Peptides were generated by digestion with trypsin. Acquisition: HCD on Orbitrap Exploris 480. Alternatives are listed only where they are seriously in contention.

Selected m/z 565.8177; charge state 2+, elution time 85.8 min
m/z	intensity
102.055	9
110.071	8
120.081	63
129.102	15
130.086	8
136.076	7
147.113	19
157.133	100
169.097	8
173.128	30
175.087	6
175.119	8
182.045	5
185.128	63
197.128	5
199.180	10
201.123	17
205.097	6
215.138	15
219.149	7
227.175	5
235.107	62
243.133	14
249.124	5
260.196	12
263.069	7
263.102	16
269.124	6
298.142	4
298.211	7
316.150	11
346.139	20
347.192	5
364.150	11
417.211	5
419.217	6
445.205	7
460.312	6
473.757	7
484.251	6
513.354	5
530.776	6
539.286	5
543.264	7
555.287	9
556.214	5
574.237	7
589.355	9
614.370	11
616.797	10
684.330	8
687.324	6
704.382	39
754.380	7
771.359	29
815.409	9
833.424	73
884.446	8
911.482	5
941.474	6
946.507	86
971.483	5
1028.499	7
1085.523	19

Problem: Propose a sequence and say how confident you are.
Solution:
* ALLEDESILK | 0.99

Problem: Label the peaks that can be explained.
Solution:
mz,ion
157.133,a2
946.507,y8
833.424,y7
185.128,b2
704.382,y6
173.128,int SI-28
147.113,y1
201.123,int SI
129.102,y1-18
215.138,int LE-28
243.133,int LE
260.196,y2
199.180,int LL-28
815.409,y7-18
589.355,y5
102.055,imm. E
130.086,y1-17
473.757,y8^2
298.211,b3
460.312,y4
227.175,int LL
417.211,y7^2
Probable co-eluting peptide: DFTVFGGSLSEAHAEK (3+, m/z 565.60): b2 263.102, y3 347.192, b3 364.150, y4 484.251, y5 555.287, y6 684.330, y7 771.359, y8 884.446, y9 971.483, y10 1028.499, y11 1085.523